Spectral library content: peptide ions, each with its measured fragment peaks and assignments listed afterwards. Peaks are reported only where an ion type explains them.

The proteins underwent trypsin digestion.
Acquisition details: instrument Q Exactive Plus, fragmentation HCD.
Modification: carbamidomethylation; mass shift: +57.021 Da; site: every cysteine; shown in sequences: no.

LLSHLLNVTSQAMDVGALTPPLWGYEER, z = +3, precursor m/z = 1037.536
214.119 (2) [internal NV]
215.104 (1) [internal DV]
215.139 (5) [internal LT]
216.098 (7) [internal SQ]
223.154 (2) [internal HL-CO]
225.098 (3) [internal SH]
227.177 (1) [b2]
228.135 (4) [internal LN]
242.150 (1) [internal GAL]
247.075 (6) [internal MD]
251.149 (2) [internal HL]
272.124 (5) [internal DVG]
287.135 (5) [y2-NH3]
297.156 (2) [internal NVT-H2O]
299.136 (1) [internal TSQ-H2O]
304.162 (9) [y2]
308.197 (6) [internal PPL]
315.165 (2) [internal NVT]
317.144 (3) [internal TSQ]
318.111 (6) [internal AMD]
338.182 (6) [internal LSH]
341.216 (2) [internal LLN]
343.198 (3) [internal GALT]
388.181 (6) [internal TSQA]
397.224 (1) [internal PLW]
418.178 (1) [internal SQAM]
423.271 (6) [a4]
445.776 (2) [b8^2+]
446.171 (5) [internal QAMD]
451.266 (12) [b4]
487.297 (2) [b9-H2O^2+]
494.275 (4) [internal PPLW]
496.298 (2) [b9^2+]
525.255 (5) [y8^2+]
536.355 (4) [a5]
564.351 (14) [b5]
573.782 (22) [y9^2+]
594.840 (2) [b11-H2O^2+]
595.336 (3) [b11-NH3^2+]
603.844 (2) [b11^2+]
639.362 (6) [b12^2+]
653.289 (12) [y5]
677.433 (8) [b6]
791.482 (8) [b7]
839.368 (10) [y6]
843.410 (2) [y15-NH3^2+]
890.544 (23) [b8]
952.446 (6) [y7]
973.586 (6) [b9-H2O]
991.593 (5) [b9]
1049.506 (13) [y8]
1078.619 (2) [b10]
1128.546 (2) [y9-H2O]
1129.529 (7) [y9-NH3]
1146.557 (100) [y9]
1188.680 (2) [b11-H2O]
1206.676 (5) [b11]
1247.602 (32) [y10]
1277.715 (9) [b12]
1360.688 (12) [y11]
1431.719 (4) [y12]
1488.738 (18) [y13]
1523.787 (2) [b14]
1702.853 (2) [y15]
ID confidence: 0.99

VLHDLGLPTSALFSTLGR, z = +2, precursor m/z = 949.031
143.118 (3) [internal LG-CO]
158.093 (4) [y1-NH3]
171.113 (5) [internal LG]
175.119 (30) [y1]
185.165 (22) [a2]
199.108 (3) [internal PT]
213.160 (8) [b2]
223.155 (4) [internal LH-CO]
225.099 (3) [internal HD-CO]
251.151 (17) [internal LH]
253.093 (84) [internal HD]
286.141 (5) [internal DLG]
332.208 (6) [b3-H2O]
350.218 (42) [b3]
366.179 (31) [internal LHD]
423.200 (18) [internal HDLG]
465.246 (42) [b4]
508.289 (7) [b10-H2O^2+]
533.311 (8) [y5]
550.335 (6) [a5]
578.330 (7) [b5]
635.355 (33) [b6]
748.436 (15) [b7]
951.538 (5) [y9]
1149.628 (100) [y11]
1262.707 (6) [y12]
1319.727 (33) [y13]
1432.821 (19) [y14]
1547.865 (14) [y15]
ID confidence: 0.99